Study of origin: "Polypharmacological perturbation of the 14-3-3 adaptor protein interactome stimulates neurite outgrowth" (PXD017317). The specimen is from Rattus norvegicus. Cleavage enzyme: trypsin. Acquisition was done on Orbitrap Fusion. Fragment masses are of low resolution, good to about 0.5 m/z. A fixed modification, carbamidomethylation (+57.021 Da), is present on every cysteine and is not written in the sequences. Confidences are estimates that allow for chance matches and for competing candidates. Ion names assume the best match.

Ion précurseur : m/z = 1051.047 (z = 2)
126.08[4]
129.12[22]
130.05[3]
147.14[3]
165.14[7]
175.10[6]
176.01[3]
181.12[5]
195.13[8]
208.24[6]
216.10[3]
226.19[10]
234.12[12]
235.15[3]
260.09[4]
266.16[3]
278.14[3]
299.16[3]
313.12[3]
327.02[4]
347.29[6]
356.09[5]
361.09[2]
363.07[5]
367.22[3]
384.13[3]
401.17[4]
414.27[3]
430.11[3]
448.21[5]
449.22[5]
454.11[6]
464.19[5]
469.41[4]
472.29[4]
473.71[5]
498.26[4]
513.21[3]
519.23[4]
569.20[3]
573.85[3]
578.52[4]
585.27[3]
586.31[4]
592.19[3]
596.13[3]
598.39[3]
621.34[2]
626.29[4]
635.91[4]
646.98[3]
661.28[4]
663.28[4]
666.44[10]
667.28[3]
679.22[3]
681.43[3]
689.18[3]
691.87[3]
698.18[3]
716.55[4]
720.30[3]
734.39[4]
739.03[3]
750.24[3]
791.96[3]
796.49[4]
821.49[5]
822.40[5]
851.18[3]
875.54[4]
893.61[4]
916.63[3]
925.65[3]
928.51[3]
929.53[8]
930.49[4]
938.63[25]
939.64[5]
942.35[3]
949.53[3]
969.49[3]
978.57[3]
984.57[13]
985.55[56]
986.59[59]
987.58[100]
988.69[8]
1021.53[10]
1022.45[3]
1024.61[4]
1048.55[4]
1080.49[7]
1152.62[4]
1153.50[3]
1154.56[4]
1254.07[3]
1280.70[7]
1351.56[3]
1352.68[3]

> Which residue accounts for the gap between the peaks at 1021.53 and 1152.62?
The observed gap, 131.09, agrees with the residue mass of methionine (M), 131.04.

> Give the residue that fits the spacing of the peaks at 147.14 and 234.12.
The observed gap, 86.98, agrees with the residue mass of serine (S), 87.03.

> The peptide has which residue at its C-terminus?
K, lysine.

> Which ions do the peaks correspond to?
147.14 = y1 +K, 234.12 = y2 +S, 347.29 = y3 +L, 448.21 = y4 +T, 519.23 = y5 +A, 663.28 = y7 +GS, 720.30 = y8 +G, 949.53 = y10 +QT, 1080.49 = y11 +M, 938.63 = y20 2+, 226.19 = b2 +KP, 1021.53 = b11, 1152.62 = b12 +M, 129.12 = y1-H2O, 216.10 = y2-H2O, 929.53 = y20-H2O 2+, 208.24 = b2-H2O, 621.34 = a7, 1022.45 = b11 13C, 1153.50 = b12 13C

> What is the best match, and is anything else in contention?
  KPPPATGTATVMQTGGSATLSK (confidence 99%)